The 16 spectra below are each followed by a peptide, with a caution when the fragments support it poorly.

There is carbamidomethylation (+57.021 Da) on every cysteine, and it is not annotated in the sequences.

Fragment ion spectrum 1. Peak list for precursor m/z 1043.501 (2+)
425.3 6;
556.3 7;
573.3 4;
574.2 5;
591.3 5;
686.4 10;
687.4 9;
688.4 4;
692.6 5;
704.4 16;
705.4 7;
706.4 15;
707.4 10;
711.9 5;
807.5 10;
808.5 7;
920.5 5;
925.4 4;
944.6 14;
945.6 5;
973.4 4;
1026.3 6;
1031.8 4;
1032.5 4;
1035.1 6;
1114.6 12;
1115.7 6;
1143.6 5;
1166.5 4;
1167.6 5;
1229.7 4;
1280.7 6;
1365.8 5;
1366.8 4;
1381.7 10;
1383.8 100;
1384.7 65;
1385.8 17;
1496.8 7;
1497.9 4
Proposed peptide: MCLASMYQRSGNLSQAIR
Estimated probability: 35%
Lower-ranked matches: something unlisted, 65%
Fragment annotation:
425.3 6 "?";
556.3 7 "y5-H2O";
573.3 4 "?";
574.2 5 "y5";
591.3 5 "?";
686.4 10 "?";
687.4 9 "?";
688.4 4 "?";
692.6 5 "?";
704.4 16 "?";
705.4 7 "?";
706.4 15 "?";
707.4 10 "?";
711.9 5 "?";
807.5 10 "?";
808.5 7 "?";
920.5 5 "?";
925.4 4 "?";
944.6 14 "?";
945.6 5 "?";
973.4 4 "?";
1026.3 6 "?";
1031.8 4 "?";
1032.5 4 "?";
1035.1 6 "?";
1114.6 12 "?";
1115.7 6 "?";
1143.6 5 "?";
1166.5 4 "?";
1167.6 5 "?";
1229.7 4 "y11";
1280.7 6 "?";
1365.8 5 "?";
1366.8 4 "?";
1381.7 10 "b12-H2O";
1383.8 100 "?";
1384.7 65 "?";
1385.8 17 "?";
1496.8 7 "?";
1497.9 4 "?"

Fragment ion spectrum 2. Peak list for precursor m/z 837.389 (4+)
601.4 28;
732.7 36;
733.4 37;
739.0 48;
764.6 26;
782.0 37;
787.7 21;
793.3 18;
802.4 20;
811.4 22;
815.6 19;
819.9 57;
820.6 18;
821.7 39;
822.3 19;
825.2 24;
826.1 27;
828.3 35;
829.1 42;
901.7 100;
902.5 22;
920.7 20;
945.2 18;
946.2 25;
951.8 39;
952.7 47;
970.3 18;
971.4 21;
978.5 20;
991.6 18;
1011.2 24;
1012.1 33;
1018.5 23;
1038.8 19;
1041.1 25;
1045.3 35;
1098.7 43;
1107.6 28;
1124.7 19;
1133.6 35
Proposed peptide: no peptide assigned

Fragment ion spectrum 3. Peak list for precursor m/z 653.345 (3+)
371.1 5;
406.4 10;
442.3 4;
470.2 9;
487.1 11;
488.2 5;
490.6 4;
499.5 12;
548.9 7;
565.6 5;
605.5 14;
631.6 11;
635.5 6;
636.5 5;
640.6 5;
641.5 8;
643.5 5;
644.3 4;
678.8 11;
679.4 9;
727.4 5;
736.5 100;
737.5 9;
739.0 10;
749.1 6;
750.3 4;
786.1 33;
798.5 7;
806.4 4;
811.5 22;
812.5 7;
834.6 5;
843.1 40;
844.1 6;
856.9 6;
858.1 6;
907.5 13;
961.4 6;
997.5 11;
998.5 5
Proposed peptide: CIPILKSADDLLSANAEK
Estimated probability: 25%
Lower-ranked matches: something unlisted, 75%
Fragment annotation:
371.1 5 "b3";
406.4 10 "?";
442.3 4 "b8++";
470.2 9 "?";
487.1 11 "?";
488.2 5 "?";
490.6 4 "?";
499.5 12 "?";
548.9 7 "?";
565.6 5 "?";
605.5 14 "?";
631.6 11 "?";
635.5 6 "?";
636.5 5 "?";
640.6 5 "?";
641.5 8 "?";
643.5 5 "?";
644.3 4 "?";
678.8 11 "?";
679.4 9 "?";
727.4 5 "?";
736.5 100 "?";
737.5 9 "?";
739.0 10 "?";
749.1 6 "?";
750.3 4 "?";
786.1 33 "?";
798.5 7 "?";
806.4 4 "b15++";
811.5 22 "?";
812.5 7 "?";
834.6 5 "?";
843.1 40 "y16++";
844.1 6 "?";
856.9 6 "?";
858.1 6 "?";
907.5 13 "?";
961.4 6 "?";
997.5 11 "?";
998.5 5 "?"

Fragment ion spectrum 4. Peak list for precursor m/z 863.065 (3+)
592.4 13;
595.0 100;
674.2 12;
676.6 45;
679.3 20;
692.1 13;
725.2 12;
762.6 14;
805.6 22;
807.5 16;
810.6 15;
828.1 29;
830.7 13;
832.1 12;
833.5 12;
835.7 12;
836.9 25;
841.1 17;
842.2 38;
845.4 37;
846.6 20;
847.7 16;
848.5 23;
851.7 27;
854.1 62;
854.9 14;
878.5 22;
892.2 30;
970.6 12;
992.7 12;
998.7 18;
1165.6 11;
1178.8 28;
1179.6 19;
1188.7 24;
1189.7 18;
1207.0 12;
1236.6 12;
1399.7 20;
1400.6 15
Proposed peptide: no peptide assigned

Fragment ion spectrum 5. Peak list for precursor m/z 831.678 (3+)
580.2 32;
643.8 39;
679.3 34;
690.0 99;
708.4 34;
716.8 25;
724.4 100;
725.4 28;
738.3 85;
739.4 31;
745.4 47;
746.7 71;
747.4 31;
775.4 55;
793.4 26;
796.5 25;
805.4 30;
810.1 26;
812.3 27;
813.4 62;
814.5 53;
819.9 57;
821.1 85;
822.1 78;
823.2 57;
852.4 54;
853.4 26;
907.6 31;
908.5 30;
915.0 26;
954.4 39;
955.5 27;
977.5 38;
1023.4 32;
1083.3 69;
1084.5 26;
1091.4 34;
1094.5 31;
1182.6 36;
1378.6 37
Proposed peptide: unassigned

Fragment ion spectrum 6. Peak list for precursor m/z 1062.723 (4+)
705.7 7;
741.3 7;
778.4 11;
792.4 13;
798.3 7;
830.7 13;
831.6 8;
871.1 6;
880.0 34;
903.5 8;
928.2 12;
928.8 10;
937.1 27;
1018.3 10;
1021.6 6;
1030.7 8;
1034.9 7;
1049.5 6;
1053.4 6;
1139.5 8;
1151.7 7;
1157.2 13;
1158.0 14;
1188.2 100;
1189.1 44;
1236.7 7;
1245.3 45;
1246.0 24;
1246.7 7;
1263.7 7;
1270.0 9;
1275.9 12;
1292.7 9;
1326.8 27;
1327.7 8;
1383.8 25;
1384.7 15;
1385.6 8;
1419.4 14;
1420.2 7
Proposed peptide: unassigned

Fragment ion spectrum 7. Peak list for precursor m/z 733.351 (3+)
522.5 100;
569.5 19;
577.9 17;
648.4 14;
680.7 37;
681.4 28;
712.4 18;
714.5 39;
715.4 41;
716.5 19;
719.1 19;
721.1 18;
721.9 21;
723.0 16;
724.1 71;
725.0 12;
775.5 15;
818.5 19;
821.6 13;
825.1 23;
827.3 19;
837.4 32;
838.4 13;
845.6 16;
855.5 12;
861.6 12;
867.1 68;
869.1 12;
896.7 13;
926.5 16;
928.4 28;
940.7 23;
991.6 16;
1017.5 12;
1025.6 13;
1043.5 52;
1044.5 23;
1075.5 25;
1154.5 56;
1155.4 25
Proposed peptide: FAVFPDCPGYPQGLVEASDK with an M+1 precursor
Estimated probability: 90%
Lower-ranked matches: none found
Share of listed intensity explained: 57% | Order not shown by the fragments: A2-V3, P5-C7, P8-G9, P11-G13, E16-K20
Fragment annotation:
522.5 100 "y10++";
569.5 19 "?";
577.9 17 "b10++";
648.4 14 "y6";
680.7 37 "y13++";
681.4 28 "?";
712.4 18 "?";
714.5 39 "?";
715.4 41 "?";
716.5 19 "?";
719.1 19 "b13++";
721.1 18 "?";
721.9 21 "?";
723.0 16 "?";
724.1 71 "?";
725.0 12 "?";
775.5 15 "b14++";
818.5 19 "y8 or y15++";
821.6 13 "?";
825.1 23 "b15++";
827.3 19 "?";
837.4 32 "b7";
838.4 13 "b7 isotope";
845.6 16 "?";
855.5 12 "?";
861.6 12 "?";
867.1 68 "y16++";
869.1 12 "?";
896.7 13 "?";
926.5 16 "?";
928.4 28 "y9-H2O";
940.7 23 "y17++";
991.6 16 "b9";
1017.5 12 "?";
1025.6 13 "y19++";
1043.5 52 "y10";
1044.5 23 "y10 isotope";
1075.5 25 "?";
1154.5 56 "b10";
1155.4 25 "b10 isotope"

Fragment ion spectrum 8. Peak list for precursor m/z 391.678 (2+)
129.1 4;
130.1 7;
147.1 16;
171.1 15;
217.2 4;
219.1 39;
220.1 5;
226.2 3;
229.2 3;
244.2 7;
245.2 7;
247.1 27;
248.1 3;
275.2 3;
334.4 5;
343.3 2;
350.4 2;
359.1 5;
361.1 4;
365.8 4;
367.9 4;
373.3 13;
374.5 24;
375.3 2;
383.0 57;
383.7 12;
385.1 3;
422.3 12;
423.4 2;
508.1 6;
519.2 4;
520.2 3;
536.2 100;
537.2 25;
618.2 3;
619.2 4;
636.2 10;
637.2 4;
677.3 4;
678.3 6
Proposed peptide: unknown

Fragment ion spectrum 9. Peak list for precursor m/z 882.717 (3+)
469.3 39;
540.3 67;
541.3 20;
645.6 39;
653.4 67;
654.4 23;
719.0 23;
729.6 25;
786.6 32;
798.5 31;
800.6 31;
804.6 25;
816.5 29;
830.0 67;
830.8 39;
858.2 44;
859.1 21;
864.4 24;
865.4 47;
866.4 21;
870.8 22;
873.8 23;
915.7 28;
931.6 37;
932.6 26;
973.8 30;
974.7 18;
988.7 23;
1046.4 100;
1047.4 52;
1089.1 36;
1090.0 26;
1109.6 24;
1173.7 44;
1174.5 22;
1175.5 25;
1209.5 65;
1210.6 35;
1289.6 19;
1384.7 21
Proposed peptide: unidentified

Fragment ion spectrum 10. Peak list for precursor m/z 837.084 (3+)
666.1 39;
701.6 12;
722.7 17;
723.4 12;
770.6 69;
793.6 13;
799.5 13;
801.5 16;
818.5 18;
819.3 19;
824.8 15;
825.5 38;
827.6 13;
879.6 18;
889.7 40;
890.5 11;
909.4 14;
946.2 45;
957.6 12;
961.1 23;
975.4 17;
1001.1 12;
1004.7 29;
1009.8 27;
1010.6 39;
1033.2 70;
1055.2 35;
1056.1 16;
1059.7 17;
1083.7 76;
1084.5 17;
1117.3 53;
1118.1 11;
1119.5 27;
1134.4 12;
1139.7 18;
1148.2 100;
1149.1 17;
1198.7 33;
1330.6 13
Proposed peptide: no peptide assigned

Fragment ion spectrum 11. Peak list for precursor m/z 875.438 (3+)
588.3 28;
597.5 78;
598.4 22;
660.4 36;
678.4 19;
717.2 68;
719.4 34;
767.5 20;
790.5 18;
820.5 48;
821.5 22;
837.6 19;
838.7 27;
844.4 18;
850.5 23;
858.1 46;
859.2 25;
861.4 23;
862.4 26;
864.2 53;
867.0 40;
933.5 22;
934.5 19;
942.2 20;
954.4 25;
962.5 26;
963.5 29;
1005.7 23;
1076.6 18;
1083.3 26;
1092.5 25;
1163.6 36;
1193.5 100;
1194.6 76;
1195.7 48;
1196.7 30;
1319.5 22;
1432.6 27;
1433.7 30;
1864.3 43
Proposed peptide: unassigned

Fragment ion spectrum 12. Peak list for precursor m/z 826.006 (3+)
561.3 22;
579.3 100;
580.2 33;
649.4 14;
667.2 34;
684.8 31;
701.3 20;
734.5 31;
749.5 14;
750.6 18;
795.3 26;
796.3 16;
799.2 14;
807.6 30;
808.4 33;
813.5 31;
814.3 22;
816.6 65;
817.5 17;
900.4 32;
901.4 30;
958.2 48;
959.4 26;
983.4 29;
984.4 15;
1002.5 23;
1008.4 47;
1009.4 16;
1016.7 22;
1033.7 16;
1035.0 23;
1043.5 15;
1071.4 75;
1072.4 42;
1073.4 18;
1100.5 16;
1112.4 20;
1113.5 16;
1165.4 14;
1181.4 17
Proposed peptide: no reliable match

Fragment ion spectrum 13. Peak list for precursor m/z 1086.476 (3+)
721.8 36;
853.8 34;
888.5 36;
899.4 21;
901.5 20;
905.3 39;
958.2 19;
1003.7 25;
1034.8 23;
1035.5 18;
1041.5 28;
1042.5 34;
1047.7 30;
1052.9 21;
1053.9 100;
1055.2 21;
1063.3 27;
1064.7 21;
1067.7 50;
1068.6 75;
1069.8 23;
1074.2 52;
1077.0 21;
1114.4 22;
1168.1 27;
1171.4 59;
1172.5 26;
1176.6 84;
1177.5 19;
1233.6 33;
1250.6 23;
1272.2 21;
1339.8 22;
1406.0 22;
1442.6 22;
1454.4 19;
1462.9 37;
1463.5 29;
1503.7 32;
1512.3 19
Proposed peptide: NDMGIHDCVHGEDAGVVCNMFAAQINNIR
Estimated probability: 20%
Lower-ranked matches: ASEESSNGYSSRAEGQWMNNGHSGSSRQTR, 20%; something unlisted, 60%
Another sequence also explains some of the peaks.
Fragment annotation under the best match:
721.8 36 "?";
853.8 34 "y15++";
888.5 36 "?";
899.4 21 "y8";
901.5 20 "?";
905.3 39 "?";
958.2 19 "?";
1003.7 25 "?";
1034.8 23 "?";
1035.5 18 "?";
1041.5 28 "?";
1042.5 34 "b9";
1047.7 30 "?";
1052.9 21 "?";
1053.9 100 "?";
1055.2 21 "?";
1063.3 27 "?";
1064.7 21 "?";
1067.7 50 "?";
1068.6 75 "?";
1069.8 23 "?";
1074.2 52 "?";
1077.0 21 "?";
1114.4 22 "?";
1168.1 27 "?";
1171.4 59 "?";
1172.5 26 "?";
1176.6 84 "?";
1177.5 19 "?";
1233.6 33 "?";
1250.6 23 "?";
1272.2 21 "?";
1339.8 22 "?";
1406.0 22 "?";
1442.6 22 "?";
1454.4 19 "?";
1462.9 37 "?";
1463.5 29 "b13-NH3";
1503.7 32 "?";
1512.3 19 "?"

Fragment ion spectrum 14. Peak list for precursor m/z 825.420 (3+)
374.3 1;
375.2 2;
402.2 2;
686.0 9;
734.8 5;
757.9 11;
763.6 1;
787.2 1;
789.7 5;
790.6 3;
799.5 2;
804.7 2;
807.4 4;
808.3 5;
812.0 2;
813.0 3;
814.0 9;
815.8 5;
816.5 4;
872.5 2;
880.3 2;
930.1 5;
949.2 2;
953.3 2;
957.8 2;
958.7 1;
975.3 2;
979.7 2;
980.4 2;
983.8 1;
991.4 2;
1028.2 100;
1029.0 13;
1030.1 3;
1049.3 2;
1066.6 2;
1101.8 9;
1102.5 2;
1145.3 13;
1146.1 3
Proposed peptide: ANSFPVDLGAQYISITETYKEK
Estimated probability: 90%
Lower-ranked matches: none found
Share of listed intensity explained: 67% | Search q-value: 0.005 | Order not shown by the fragments: A1-N2, G9-K22
Fragment annotation:
374.3 1 "?";
375.2 2 "?";
402.2 2 "b4-H2O";
686.0 9 "y18+++";
734.8 5 "y19+++";
757.9 11 "y20-H2O+++";
763.6 1 "?";
787.2 1 "?";
789.7 5 "?";
790.6 3 "?";
799.5 2 "?";
804.7 2 "?";
807.4 4 "?";
808.3 5 "?";
812.0 2 "?";
813.0 3 "?";
814.0 9 "?";
815.8 5 "y14++";
816.5 4 "?";
872.5 2 "y15++";
880.3 2 "y7-H2O";
930.1 5 "y16++";
949.2 2 "?";
953.3 2 "?";
957.8 2 "?";
958.7 1 "?";
975.3 2 "?";
979.7 2 "y17++";
980.4 2 "?";
983.8 1 "?";
991.4 2 "?";
1028.2 100 "y18++";
1029.0 13 "?";
1030.1 3 "?";
1049.3 2 "?";
1066.6 2 "?";
1101.8 9 "y19++";
1102.5 2 "?";
1145.3 13 "y20++";
1146.1 3 "?"

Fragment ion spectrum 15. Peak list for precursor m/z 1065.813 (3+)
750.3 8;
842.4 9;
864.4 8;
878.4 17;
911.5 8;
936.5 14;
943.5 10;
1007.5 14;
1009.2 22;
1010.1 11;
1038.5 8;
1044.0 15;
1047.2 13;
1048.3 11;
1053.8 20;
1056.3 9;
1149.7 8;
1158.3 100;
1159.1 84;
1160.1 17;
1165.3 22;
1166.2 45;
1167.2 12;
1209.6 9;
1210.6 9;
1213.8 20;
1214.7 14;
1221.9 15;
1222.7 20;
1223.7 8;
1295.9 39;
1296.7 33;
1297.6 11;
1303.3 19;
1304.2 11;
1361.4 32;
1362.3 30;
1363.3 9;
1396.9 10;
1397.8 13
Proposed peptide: unidentified

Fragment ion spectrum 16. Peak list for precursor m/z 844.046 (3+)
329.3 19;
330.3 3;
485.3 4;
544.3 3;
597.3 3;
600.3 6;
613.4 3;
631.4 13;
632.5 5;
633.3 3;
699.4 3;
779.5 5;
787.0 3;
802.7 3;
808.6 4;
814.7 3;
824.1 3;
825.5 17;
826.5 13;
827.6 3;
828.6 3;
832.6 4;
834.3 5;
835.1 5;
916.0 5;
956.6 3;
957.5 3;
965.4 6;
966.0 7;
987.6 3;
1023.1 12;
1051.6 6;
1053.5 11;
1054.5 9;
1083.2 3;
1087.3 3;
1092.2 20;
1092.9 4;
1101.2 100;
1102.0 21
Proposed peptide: KQQEVEEDQEEEAEEVDGVPGR with an M+1 precursor
Estimated probability: 90%
Lower-ranked matches: none found
Share of listed intensity explained: 53% | Order not shown by the fragments: K1-V5, E6-A13, P20-R22
Fragment annotation:
329.3 19 "y3";
330.3 3 "?";
485.3 4 "y5";
544.3 3 "?";
597.3 3 "?";
600.3 6 "y6";
613.4 3 "b5";
631.4 13 "?";
632.5 5 "?";
633.3 3 "?";
699.4 3 "y7";
779.5 5 "?";
787.0 3 "b13++";
802.7 3 "?";
808.6 4 "?";
814.7 3 "?";
824.1 3 "?";
825.5 17 "?";
826.5 13 "?";
827.6 3 "?";
828.6 3 "?";
832.6 4 "?";
834.3 5 "?";
835.1 5 "?";
916.0 5 "b15++";
956.6 3 "?";
957.5 3 "y9";
965.4 6 "b16++";
966.0 7 "?";
987.6 3 "?";
1023.1 12 "b17++";
1051.6 6 "b18++";
1053.5 11 "?";
1054.5 9 "?";
1083.2 3 "?";
1087.3 3 "?";
1092.2 20 "b19-H2O++";
1092.9 4 "?";
1101.2 100 "b19++";
1102.0 21 "?"

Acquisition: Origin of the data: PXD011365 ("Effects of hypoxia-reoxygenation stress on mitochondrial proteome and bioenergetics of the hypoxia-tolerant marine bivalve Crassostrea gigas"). Sample organism: Magallana gigas. The peptides result from digestion with trypsin. Fragments were measured at unit resolution, so match them within 0.5 m/z.